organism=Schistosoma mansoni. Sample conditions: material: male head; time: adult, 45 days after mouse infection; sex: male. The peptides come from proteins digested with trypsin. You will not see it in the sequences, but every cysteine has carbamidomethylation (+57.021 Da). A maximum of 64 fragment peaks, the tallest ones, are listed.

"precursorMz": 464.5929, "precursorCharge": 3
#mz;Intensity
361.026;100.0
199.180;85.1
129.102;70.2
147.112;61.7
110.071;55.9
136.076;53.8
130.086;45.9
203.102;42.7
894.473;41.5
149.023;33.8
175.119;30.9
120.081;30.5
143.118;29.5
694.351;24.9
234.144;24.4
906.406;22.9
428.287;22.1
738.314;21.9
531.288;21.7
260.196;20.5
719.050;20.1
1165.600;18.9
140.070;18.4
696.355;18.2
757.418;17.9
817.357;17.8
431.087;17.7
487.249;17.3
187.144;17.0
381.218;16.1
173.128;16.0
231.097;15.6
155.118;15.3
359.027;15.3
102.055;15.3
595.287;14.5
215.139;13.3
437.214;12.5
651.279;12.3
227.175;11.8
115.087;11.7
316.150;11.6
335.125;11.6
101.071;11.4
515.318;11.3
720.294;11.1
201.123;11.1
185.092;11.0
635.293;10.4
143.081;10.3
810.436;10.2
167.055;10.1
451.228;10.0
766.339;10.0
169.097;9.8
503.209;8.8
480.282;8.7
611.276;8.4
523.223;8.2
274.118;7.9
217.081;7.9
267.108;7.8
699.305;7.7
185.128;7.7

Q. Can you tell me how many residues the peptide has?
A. It contains 13 residues.

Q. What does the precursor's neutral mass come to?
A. 1390.757 Da, which is the difference m/z − 1.00728 multiplied by 3.

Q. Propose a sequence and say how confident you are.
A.
  LIAAEHNQSPAIK (prob. 0.99)

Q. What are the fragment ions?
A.
101.071  immonium Q
102.055  immonium E
110.071  immonium H
129.102  y(1)-H2O
130.086  y(1)-NH3
147.112  y(1)
199.180  a(2)
227.175  b(2)
260.196  y(2)
428.287  y(4)
480.282  b(5)-H2O
515.318  y(5)
757.418  y(7)
894.473  y(8)
1165.600  y(11)

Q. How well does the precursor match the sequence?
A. Theory gives m/z 464.5929; the error is then 0.0 ppm.

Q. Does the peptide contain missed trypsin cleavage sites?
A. Zero missed sites.